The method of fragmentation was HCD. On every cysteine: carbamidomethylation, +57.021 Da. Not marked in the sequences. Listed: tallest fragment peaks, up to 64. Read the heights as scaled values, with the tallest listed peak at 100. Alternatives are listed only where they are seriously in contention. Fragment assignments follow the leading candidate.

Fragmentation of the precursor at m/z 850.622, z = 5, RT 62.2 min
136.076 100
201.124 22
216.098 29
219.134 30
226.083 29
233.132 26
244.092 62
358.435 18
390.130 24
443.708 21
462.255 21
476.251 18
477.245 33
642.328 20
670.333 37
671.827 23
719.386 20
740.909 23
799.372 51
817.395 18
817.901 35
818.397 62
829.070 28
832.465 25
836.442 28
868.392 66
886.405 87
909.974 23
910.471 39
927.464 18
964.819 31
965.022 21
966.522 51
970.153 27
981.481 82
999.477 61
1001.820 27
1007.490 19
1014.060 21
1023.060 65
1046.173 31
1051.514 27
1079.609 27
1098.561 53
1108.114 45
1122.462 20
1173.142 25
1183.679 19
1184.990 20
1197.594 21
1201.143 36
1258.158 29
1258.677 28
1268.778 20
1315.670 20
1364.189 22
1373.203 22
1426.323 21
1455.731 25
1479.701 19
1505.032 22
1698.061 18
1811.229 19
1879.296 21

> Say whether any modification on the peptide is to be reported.
No.

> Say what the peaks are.
y2 +TV at 219.134 | y4 +DK at 462.255 | y14^2 at 836.442 | y15^2 +F at 909.974 | y16^2 +L at 966.522 | y17^2 +I at 1023.060 | y18^2 +I at 1079.609 | y19^2 +G at 1108.114 | y21^2 +GE at 1201.143 | y22^2 +N at 1258.158 | y23^2 +D at 1315.670 | y24^2 +D at 1373.203 | y25^3 +Y at 970.153 | b6 at 670.333 | b7 +E at 799.372 | b8 +S at 886.405 | b8^2 at 443.708 | b9 +L at 999.477 | b10 +V at 1098.561 | y2-18 at 201.124 | y17-18^2 at 1014.060 | y24-18^2 at 1364.189 | b8-18 at 868.392 | b9-18 at 981.481 | internal TN at 216.098 | internal NE-18 at 226.083 | internal NE at 244.092 | imm(Y) at 136.076 | y15^2 13C at 910.471

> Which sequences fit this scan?
FAHTNVESLVNEYDDNGEGIILFRPSHLTNKFEDKTV
Reliability: secure, 99%